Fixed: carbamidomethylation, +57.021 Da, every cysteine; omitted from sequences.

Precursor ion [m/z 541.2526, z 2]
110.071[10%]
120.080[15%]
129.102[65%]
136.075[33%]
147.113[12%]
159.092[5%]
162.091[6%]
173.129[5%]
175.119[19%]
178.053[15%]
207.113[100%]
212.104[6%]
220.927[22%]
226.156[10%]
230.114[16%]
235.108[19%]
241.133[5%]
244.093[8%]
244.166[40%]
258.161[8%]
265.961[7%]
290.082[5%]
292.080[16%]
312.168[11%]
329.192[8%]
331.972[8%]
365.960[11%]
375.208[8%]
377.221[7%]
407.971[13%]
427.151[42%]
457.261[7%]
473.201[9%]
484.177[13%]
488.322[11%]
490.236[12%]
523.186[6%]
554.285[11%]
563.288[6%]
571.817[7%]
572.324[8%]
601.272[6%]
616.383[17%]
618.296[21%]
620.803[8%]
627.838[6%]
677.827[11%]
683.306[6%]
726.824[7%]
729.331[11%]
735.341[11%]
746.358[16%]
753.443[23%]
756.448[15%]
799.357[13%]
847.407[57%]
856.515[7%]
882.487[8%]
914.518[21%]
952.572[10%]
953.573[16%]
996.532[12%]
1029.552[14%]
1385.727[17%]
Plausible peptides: {"SFTQQDMPK": "very high"}
Modified residues: none
Monoisotopic mass: 1080.4910 Da
Bonds covered: 7 of 8
Protein: Sentrin-specific protease 3 (Senp3, Q9EP97)
Protein's organism: Mus musculus
Measured neutral mass: 1080.491 Da
Fragment ions: 120.080 (immonium F) | 129.102 (y1-H2O) | 147.113 (y1) | 207.113 (a2) | 226.156 (y2-H2O) | 235.108 (b2) | 244.166 (y2) | 375.208 (y3) | 473.201 (y4-NH3) | 490.236 (y4) | 601.272 (y5-NH3) | 618.296 (y5) | 729.331 (y6-NH3) | 746.358 (y6) | 847.407 (y7)

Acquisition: The material is from Mus musculus. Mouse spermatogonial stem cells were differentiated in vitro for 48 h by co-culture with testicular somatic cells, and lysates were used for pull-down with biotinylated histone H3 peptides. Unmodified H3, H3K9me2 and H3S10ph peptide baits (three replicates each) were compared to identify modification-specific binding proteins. Experimental condition: strain: EGFP-SSC cell line; material: spermatogonial stem cell lysate; treatment: H3S10ph peptide bait; time: 48 h differentiation co-culture; extract: biotin-streptavidin peptide pull-down, on-bead digest. Digestion protease: trypsin. The instrument in this experiment was Orbitrap Fusion Lumos. Charge deconvolution was applied to those fragments whose charge was readable.